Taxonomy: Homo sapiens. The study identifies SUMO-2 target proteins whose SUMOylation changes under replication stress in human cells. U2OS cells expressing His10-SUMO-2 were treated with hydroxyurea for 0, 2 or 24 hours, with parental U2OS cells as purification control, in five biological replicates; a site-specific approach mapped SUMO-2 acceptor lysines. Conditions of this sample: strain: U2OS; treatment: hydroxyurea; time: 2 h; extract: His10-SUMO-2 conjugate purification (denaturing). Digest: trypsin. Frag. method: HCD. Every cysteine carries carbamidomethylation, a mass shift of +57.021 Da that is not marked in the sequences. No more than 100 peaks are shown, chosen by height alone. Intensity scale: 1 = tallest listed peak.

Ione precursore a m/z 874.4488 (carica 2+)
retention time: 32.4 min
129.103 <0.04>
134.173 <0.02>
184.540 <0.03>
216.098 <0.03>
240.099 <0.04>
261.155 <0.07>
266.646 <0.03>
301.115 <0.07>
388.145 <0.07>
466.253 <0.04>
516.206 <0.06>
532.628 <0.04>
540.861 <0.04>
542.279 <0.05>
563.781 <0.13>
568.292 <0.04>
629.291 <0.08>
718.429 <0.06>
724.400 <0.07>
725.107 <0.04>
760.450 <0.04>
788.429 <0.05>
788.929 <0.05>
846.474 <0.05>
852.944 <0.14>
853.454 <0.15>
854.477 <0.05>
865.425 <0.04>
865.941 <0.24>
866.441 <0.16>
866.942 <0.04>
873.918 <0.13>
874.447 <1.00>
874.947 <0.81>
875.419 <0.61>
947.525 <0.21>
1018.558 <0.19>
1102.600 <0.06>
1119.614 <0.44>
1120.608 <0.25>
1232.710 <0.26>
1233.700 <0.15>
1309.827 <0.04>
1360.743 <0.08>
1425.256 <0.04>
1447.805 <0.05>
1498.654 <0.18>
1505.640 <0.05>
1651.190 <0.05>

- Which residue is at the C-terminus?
  K, that is, lysine.

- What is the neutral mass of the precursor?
  From (m/z − 1.00728) × 2 we get 1746.883 Da.

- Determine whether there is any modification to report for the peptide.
  Yes. Modification list: carbamylation on the N-terminus.

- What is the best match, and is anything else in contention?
  1. (carb)-EQSQLTATQTRTVNK - 0.99

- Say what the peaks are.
  261.16 [y2+]; 718.43 [y6+]; 846.47 [y7+]; 947.53 [y8+]; 1018.56 [y9+]; 1119.61 [y10+]; 1232.71 [y11+]; 1360.74 [y12+]; 1447.81 [y13+]; 724.40 [y13++]; 788.43 [y14++]; 301.12 [b2+]; 388.15 [b3+]; 516.21 [b4+]; 629.29 [b5+]; 129.10 [y1-H2O+]; 1102.60 [y10-NH3+]; 865.94 [prec-NH3++]; 874.45 [prec++]; 216.10 [internal-QS]; 788.93 [y14++ M+1]; 866.44 [prec-NH3++ M+1]; 866.94 [prec-NH3++ M+2]; 874.95 [prec++ M+1]; 1120.61 [y10+ M+1]

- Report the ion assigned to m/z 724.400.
  At m/z 724.400 the ion is y13++, which denotes the last 13 residues (SQLTATQTRTVNK), charge 2+.

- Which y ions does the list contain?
  y2, y6, y7, y8, y9, y10, y11, y12, y13 and y14.

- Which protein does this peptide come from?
  Pre-mRNA-processing-splicing factor 8 (PRPF8, Q6P2Q9), residues 2035 to 2049.